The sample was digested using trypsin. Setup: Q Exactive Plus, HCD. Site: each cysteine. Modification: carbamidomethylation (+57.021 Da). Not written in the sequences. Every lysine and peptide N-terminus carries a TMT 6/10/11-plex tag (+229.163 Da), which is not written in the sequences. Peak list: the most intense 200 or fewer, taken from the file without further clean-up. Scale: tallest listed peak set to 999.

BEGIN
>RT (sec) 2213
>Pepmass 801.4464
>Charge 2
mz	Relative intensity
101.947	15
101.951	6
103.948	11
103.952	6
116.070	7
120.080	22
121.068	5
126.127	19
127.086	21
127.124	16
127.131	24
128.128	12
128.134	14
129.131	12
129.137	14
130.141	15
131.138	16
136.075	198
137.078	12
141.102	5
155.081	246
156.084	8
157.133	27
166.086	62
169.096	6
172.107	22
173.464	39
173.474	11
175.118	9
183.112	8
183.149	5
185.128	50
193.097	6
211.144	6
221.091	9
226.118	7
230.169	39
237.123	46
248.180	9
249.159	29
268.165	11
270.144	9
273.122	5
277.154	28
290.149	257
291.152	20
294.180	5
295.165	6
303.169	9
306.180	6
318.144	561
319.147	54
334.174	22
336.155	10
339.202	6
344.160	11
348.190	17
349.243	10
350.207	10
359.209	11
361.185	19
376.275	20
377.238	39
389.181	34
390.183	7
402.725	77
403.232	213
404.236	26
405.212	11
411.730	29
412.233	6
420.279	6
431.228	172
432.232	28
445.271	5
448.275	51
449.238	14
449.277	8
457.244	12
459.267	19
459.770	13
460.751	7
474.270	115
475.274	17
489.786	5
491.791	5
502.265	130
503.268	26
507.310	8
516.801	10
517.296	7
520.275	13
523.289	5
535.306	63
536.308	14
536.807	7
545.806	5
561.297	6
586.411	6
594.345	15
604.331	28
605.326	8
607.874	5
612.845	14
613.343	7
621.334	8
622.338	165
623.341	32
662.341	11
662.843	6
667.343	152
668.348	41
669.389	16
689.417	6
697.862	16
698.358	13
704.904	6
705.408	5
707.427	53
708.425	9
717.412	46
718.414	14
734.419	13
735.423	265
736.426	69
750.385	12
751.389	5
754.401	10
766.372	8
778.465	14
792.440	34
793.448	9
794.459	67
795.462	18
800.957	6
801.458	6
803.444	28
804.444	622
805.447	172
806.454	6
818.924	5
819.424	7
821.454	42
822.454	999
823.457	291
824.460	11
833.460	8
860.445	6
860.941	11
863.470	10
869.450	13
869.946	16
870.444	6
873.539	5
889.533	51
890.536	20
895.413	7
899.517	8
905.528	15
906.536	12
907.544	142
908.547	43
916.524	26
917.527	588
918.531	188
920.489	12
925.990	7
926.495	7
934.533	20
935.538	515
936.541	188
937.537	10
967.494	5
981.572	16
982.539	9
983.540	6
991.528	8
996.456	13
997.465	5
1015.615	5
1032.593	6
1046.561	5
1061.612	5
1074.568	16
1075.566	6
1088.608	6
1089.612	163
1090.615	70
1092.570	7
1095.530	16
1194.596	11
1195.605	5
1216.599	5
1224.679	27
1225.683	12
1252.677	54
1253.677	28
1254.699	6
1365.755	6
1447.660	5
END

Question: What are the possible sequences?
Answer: FASSLSIPGYLAF [0.90]

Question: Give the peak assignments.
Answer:
y1: 166.09
y2: 237.12
y3: 350.21
y6: 667.34
b1: 377.24
b2: 448.28
b3: 535.31
b4: 622.34
b5: 735.42
b6: 822.45
b7: 935.54
b8: 1032.59
b9: 1089.61
b10: 1252.68
b11: 1365.76
b3-H2O: 517.30
b4-H2O: 604.33
b5-H2O: 717.41
b6-H2O: 804.44
b7-H2O: 917.53
a1: 349.24
a2: 420.28
a3: 507.31
a4: 594.35
a5: 707.43
a6: 794.46
a7: 907.54
a9: 1061.61
a10: 1224.68
p-H2O²⁺: 792.44
PG-CO internal: 127.09
PG internal: 155.08
LA-CO internal: 157.13
IP-CO internal: 183.15
LA internal: 185.13
GY-CO internal: 193.10
IP internal: 211.14
GY internal: 221.09
YL-CO internal: 249.16
IPG internal: 268.17
YL internal: 277.15
PGY internal: 318.14
GYL internal: 334.17
YLA internal: 348.19
GYLA internal: 405.21
IPGY internal: 431.23
PGYLA internal: 502.27
imm(F): 120.08
imm(Y): 136.08
tag ion: 230.17
reporter ion: 126.13
reporter ion: 127.12
reporter ion: 127.13
reporter ion: 128.13
reporter ion: 128.13
reporter ion: 129.13
reporter ion: 129.14
reporter ion: 130.14
reporter ion: 131.14
imm(Y)+i: 137.08
PG internal+i: 156.08
PGY internal+i: 319.15
IPGY internal+i: 432.23
b2+i: 449.28
PGYLA internal+i: 503.27
b3+i: 536.31
b4+i: 623.34
y6+i: 668.35
a5+i: 708.43
b5-H2O+i: 718.41
b5+i: 736.43
a6+i: 795.46
b6-H2O+i: 805.45
b6-H2O+2i: 806.45
b6+i: 823.46
b6+2i: 824.46
a7+i: 908.55
b7-H2O+i: 918.53
b7+i: 936.54
b7+2i: 937.54
b9+i: 1090.62
a10+i: 1225.68
b10+i: 1253.68

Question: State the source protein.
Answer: Thioredoxin domain-containing protein (CTHT_0072080, G0SFT6, Chaetomium thermophilum), residues 46 to 58.

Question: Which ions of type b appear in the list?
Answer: b1, b2, b3, b4, b5, b6, b7, b8, b9, b10 and b11.

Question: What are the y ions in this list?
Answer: y1, y2, y3 and y6.